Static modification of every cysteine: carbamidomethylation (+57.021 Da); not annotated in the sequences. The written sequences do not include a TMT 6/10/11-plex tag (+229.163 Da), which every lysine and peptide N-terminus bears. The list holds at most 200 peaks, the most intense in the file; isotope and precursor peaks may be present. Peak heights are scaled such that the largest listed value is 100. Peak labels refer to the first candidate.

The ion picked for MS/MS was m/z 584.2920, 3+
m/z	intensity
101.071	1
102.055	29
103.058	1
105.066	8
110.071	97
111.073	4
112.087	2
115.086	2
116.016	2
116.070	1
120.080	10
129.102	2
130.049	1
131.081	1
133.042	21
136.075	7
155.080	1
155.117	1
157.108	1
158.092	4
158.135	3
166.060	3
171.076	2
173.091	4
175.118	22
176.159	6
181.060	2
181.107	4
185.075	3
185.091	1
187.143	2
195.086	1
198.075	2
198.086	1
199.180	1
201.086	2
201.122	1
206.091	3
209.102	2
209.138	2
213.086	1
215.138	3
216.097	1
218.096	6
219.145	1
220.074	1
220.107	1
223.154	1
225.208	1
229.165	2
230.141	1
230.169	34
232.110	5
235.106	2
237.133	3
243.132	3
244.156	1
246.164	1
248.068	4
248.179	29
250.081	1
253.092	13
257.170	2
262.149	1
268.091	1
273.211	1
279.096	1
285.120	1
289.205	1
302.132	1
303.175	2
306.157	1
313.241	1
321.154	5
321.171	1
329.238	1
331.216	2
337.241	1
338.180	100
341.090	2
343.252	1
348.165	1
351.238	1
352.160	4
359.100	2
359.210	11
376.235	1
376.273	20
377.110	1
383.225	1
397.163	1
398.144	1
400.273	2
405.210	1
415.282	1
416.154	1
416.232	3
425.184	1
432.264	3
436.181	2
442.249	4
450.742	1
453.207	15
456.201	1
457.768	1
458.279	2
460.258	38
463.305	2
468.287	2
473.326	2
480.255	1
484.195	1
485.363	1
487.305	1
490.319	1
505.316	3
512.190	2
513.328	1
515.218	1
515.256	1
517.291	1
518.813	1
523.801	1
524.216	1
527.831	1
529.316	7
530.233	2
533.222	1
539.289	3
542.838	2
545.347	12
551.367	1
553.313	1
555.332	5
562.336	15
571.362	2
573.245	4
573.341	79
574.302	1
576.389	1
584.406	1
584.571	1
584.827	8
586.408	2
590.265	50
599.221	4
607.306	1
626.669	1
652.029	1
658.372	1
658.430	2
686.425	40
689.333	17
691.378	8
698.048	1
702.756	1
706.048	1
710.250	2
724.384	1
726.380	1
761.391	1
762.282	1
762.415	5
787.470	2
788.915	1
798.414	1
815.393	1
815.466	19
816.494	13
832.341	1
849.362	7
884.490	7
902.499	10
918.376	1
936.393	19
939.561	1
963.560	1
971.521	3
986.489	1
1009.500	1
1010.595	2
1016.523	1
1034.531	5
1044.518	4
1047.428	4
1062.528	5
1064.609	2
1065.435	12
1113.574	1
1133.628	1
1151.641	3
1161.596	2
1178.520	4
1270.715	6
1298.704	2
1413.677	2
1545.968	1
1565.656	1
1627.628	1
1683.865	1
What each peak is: y2 (338.18); imm. H (110.07); b3 (573.34); y4 (590.27); b4 (686.43); b2 (460.26); intact tag (230.17); imm. E (102.06); y1 (175.12); imm. C(cam) (133.04); b5 (815.47); y7 (936.39); y5 (689.33); y3 (453.21); internal HD (253.09); a3 (545.35); y8 (1065.44); b1 (359.21); b6 (902.50); b6-H2O (884.49); y6 (849.36); imm. Y (136.08); b3-H2O (555.33); y2-NH3 (321.15); a7 (1034.53); b7 (1062.53); b2-H2O (442.25); imm. H isotope (111.07); y1-NH3 (158.09); internal SC (248.07); y8-H2O (1047.43); internal VHD (352.16); b7-H2O (1044.52); y9 (1178.52); internal IE (243.13); internal TL (215.14); a2 (432.26); internal VH (237.13); imm. R-NH3 (112.09); a4 (658.43); internal TL-CO (187.14); internal ESC-H2O (359.10); a1 (331.22); internal VH-CO (209.14); internal CVHD (512.19); y3-NH3 (436.18); a5 (787.47); b10 (1413.68); b8 (1161.60); y6++ (425.18); y8-H2O++ (524.22); y7-H2O (918.38); imm. E isotope (103.06); internal CVH (397.16); internal HDY (416.15); internal SC-CO (220.07); internal VHDY (515.22); internal ESC (377.11); y6-NH3 (832.34); y8++ (533.22); y1-H2O (157.11); internal SCVH (484.20); internal DY (279.10)
Interpretation: ETLIESCVHDYR - firm
Mods: only the fixed ones | Monoisotopic mass: 1749.8559 Da | Mass error: -1.0 ppm | Explained intensity: 70% | Backbone bonds with an ion: 11 of 11 | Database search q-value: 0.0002 | Source protein: Death domain-containing protein (NEMVEDRAFT_v1g248545, A7T1T0) | Protein positions: 1285-1296 | Taxon: Nematostella vectensis | Neutral mass: 1749.854 Da | Residues whose order the peaks leave open: none

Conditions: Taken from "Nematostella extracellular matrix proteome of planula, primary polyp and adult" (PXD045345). The sample analysed here came from Nematostella vectensis. Sample conditions: material: decellularized mesoglea (extracellular matrix). The peptides result from digestion with trypsin. The mass spectrometer used for acquisition was Q Exactive.